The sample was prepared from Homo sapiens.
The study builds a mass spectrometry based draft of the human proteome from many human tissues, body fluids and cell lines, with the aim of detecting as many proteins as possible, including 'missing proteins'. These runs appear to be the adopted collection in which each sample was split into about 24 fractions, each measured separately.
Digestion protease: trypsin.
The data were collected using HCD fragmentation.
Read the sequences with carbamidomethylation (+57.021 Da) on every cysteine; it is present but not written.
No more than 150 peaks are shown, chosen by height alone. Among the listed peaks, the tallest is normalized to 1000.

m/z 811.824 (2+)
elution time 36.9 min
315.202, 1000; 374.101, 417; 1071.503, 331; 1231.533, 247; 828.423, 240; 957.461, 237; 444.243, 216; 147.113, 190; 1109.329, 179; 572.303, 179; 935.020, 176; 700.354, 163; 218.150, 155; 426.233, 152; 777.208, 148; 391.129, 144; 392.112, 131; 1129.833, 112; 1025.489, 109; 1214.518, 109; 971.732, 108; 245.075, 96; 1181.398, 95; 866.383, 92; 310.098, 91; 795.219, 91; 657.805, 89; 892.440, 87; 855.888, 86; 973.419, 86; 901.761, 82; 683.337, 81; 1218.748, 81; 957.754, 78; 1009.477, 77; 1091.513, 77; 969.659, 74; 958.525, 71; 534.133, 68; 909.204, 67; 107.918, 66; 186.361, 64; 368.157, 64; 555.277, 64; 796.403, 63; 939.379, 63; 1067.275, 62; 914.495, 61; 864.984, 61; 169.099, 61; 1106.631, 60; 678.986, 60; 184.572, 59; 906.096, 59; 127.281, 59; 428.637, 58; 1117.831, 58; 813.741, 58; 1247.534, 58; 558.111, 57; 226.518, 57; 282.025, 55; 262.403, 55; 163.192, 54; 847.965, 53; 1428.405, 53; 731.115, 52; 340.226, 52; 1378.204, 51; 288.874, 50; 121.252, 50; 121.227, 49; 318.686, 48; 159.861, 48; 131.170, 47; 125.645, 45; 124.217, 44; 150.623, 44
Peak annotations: y1 = 147.113; y2 = 218.150; y3 = 315.202; y4 = 444.243; y5 = 572.303; y6 = 700.354; y7 = 828.423; y8 = 957.461; y9 = 1071.503; y10 = 1231.533; b2 = 245.075; b3 = 392.112; b6 = 795.219; y4-H2O = 426.233; y5-NH3 = 555.277; y6-NH3 = 683.337; y10-NH3 = 1214.518; b3-H2O = 374.101; b4-H2O = 534.133; b6-H2O = 777.208
Best hit: EDM(ox)CNEQQQEPAK
Match confidence: 99%
Modified residues: oxidation on M3
Backbone bonds with an ion: 11 of 12
Organism: Homo sapiens
Order not shown by the fragments: E1-D2